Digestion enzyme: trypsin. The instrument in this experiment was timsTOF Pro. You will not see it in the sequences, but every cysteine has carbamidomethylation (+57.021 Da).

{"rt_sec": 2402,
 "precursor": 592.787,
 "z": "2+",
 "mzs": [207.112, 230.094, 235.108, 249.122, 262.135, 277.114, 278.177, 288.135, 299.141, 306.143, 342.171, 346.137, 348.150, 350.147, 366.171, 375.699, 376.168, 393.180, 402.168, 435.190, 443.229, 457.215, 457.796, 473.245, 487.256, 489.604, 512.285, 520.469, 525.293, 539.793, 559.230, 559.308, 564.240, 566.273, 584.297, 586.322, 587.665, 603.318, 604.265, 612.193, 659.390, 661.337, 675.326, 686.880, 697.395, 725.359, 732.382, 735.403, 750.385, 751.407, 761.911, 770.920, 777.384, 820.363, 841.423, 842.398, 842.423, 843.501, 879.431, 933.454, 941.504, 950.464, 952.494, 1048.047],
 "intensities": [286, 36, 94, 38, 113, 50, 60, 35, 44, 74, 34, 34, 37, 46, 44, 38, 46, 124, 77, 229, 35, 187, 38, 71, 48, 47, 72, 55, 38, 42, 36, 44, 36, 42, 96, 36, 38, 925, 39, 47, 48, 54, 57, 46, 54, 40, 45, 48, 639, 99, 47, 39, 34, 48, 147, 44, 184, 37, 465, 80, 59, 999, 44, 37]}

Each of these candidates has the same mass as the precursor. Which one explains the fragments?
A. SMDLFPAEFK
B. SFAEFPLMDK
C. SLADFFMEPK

B fits best. Matched b and y ion counts: 0 for A, 10 for B and 1 for C.

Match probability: 99%
Fragment assignments: 207.112 = a2, 235.108 = b2, 262.135 = y2, 288.135 = b3-H2O, 306.143 = b3, 375.699 = y6++, 393.180 = y3, 435.190 = b4, 457.215 = PLMD internal, 487.256 = EFPL internal, 564.240 = b5-H2O, 603.318 = y5, 732.382 = y6-H2O, 750.385 = y6, 879.431 = y7, 950.464 = y8